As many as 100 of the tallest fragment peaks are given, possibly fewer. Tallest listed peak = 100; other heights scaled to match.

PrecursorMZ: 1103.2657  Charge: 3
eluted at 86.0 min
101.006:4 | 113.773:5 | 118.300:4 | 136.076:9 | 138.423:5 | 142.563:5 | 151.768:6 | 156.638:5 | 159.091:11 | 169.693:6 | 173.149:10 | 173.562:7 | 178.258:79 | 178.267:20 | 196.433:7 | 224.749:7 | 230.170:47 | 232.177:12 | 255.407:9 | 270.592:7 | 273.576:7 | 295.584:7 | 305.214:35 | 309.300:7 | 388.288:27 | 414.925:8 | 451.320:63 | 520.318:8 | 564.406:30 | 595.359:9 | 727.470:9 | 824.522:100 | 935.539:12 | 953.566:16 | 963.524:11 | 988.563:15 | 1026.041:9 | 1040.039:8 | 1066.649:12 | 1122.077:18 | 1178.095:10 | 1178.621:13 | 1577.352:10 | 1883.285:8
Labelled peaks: 136.076 (imm Y), 159.091 (imm W), 305.214 (intact tag), 451.320 (y1), 564.406 (y2), 727.470 (y3), 824.522 (y4), 953.566 (y5), 963.524 (b5), 1040.039 (b11++), 1066.649 (y6)
Peptide: DQWTK[TMTpro]YEEDK[TMTpro]FYLEPYLK[TMTpro] (prob. 90%)
Chemical formula: C138[13C]21H234N26[15N]6O43
Calculated monoisotopic mass: 3306.7634 Da
Mass error: +3.6 ppm
Matched intensity: 42%
Bonds covered: 8 of 17
Protein match: Cytochrome b-c1 complex subunit 7 (Uqcrb, Q9D855)
Taxon: Mus musculus

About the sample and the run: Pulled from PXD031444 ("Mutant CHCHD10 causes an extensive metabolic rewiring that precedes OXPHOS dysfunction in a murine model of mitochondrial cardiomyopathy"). The sample material stems from Mus musculus. Recorded for this sample: material: heart. The enzyme used for digestion was trypsin. The measurements used Orbitrap Fusion Lumos as the mass spectrometer and HCD for fragmentation.